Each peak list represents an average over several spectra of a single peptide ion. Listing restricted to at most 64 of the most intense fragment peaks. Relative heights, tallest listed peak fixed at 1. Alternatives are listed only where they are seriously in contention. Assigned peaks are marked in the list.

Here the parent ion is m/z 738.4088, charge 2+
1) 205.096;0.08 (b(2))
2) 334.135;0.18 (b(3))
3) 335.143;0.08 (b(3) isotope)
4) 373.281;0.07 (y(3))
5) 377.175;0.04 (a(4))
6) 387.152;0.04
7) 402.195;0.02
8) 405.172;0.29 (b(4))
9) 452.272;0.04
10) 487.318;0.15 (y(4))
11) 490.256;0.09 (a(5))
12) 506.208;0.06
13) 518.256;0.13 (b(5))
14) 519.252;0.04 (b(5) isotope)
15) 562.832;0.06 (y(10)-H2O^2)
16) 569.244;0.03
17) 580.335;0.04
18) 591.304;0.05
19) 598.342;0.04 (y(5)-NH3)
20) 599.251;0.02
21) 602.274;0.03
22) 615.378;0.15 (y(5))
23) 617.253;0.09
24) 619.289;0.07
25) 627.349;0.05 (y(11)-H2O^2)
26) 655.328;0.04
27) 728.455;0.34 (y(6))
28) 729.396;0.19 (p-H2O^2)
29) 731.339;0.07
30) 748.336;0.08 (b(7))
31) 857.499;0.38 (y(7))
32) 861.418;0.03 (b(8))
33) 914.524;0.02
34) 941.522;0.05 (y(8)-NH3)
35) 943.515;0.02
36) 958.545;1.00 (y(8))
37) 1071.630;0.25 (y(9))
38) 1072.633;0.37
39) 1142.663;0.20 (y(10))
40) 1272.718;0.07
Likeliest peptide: GFEALTEIQNLLK (0.99)
Modifications: none
Bonds covered: 9 of 12
Source protein: Poly [ADP-ribose] polymerase 1 (PARP1, Q9ZSV1)
Stretches of unproven order: G1-F2, L11-K13

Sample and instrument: The origin of the sample is Zea mays. These are CID spectra.